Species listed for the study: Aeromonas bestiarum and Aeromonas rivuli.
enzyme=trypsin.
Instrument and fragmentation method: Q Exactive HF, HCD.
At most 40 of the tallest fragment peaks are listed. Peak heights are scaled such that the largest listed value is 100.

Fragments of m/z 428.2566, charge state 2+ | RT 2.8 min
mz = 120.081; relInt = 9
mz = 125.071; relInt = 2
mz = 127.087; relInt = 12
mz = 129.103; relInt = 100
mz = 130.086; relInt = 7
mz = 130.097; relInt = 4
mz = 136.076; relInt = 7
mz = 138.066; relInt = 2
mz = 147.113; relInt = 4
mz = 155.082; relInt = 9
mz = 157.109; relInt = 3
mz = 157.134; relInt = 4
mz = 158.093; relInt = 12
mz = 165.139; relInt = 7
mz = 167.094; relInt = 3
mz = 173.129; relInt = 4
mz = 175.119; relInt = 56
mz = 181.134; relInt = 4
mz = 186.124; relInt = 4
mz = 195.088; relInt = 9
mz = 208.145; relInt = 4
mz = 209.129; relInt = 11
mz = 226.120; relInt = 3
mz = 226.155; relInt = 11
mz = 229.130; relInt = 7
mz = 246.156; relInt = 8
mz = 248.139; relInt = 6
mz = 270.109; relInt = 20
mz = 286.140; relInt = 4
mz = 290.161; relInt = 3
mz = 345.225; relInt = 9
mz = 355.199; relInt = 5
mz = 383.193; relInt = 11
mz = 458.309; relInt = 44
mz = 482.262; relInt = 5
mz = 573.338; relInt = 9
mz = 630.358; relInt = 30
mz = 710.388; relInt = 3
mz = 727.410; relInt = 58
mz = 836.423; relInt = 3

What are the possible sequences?
KPGDLVAR
Posterior probability: 99%

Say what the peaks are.
127.087 int PG-CO
155.082 int PG
157.109 y1-H2O
158.093 y1-NH3
175.119 y1
208.145 b2-H2O
209.129 b2-NH3
226.155 b2
229.130 y2-NH3
246.156 y2
270.109 int PGD
286.140 int GDL
345.225 y3
383.193 int PGDL
458.309 y4
482.262 int PGDLV
573.338 y5
630.358 y6
710.388 y7-NH3
727.410 y7